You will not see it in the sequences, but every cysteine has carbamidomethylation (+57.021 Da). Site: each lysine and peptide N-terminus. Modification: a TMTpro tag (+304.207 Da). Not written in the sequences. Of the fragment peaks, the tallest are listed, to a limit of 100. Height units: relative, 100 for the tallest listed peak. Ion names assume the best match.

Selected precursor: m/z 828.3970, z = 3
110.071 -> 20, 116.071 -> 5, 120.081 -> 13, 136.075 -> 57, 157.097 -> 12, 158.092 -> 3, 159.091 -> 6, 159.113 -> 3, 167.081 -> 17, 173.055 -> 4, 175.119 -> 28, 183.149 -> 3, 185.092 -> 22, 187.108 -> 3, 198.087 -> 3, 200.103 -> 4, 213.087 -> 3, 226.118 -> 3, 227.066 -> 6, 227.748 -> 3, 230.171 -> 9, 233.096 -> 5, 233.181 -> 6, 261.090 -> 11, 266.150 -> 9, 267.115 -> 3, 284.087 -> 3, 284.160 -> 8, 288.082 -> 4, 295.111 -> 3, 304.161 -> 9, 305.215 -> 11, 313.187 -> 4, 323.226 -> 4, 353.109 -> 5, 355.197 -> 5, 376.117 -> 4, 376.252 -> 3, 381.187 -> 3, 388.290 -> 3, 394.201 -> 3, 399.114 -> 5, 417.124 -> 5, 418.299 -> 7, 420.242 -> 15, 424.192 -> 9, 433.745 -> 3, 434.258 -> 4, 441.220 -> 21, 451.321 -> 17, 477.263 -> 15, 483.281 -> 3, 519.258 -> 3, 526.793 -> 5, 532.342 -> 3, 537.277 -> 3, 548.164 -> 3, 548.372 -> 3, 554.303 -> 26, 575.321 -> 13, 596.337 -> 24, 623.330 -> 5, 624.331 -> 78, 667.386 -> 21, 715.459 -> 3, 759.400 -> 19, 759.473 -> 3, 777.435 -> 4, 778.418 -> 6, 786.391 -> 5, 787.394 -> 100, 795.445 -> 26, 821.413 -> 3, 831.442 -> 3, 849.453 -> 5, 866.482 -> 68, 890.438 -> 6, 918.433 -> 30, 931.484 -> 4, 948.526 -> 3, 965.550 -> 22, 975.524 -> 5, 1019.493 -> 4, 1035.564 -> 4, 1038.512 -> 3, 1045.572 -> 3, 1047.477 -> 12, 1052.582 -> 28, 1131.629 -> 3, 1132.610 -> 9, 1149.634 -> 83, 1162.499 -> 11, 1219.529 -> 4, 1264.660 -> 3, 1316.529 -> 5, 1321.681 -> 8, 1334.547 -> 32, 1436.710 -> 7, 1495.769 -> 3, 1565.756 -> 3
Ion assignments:
| m/z | ion |
|---|---|
| 175.119 | y1 |
| 304.161 | y2 |
| 441.220 | y3 |
| 554.303 | y4 |
| 667.386 | y5 |
| 795.445 | y6 |
| 866.482 | y7 |
| 433.745 | y7^2 |
| 965.550 | y8 |
| 483.281 | y8^2 |
| 1052.582 | y9 |
| 526.793 | y9^2 |
| 1149.634 | y10 |
| 575.321 | y10^2 |
| 1264.660 | y11 |
| 1321.681 | y12 |
| 1436.710 | y13 |
| 1565.756 | y14 |
| 420.242 | b1 |
| 477.263 | b2 |
| 624.331 | b3 |
| 787.394 | b4 |
| 918.433 | b5 |
| 1047.477 | b6 |
| 1162.499 | b7 |
| 1219.529 | b8 |
| 1334.547 | b9 |
| 158.092 | y1-17 |
| 424.192 | y3-17 |
| 537.277 | y4-17 |
| 777.435 | y6-18 |
| 778.418 | y6-17 |
| 849.453 | y7-17 |
| 948.526 | y8-17 |
| 1035.564 | y9-17 |
| 1131.629 | y10-18 |
| 1132.610 | y10-17 |
| 1316.529 | b9-18 |
| 596.337 | a3 |
| 759.400 | a4 |
| 890.438 | a5 |
| 157.097 | int. PS-28 |
| 159.113 | int. SV-28 |
| 167.081 | int. PS-18 |
| 173.055 | int. DG |
| 185.092 | int. PS |
| 187.108 | int. SV |
| 200.103 | int. AQ |
| 213.087 | int. DP |
| 233.096 | int. ME-28 |
| 261.090 | int. ME |
| 266.150 | int. PSV-18 |
| 267.115 | int. YM-28 |
| 284.160 | int. PSV |
| 288.082 | int. DGD |
| 295.111 | int. YM |
| 313.187 | int. AQL |
| 355.197 | int. PSVA |
| 376.117 | int. MED |
| 417.124 | int. EDGD |
| 110.071 | H immonium |
| 120.081 | F immonium |
| 136.075 | Y immonium |
| 305.215 | tag ion |
Interpretation: DGFYMEDGDPSVAQLLHER (almost certain)
Elemental formula: C102[13C]7H164N26[15N]2O36S | Mass error: -2.7 ppm | Intensity explained: 87% | Cleavages seen: 18 of 18 | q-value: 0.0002 | Protein: Chromodomain-helicase-DNA-binding protein 7 (CHD7, Q9P2D1) | Protein positions: 2285-2303 | Species: Homo sapiens

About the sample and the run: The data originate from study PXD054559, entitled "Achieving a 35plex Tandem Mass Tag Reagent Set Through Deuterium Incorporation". The sample comes from Homo sapiens. Experimental condition: material: cells. The enzyme used for digestion was trypsin. For these spectra the fragmentation method was HCD.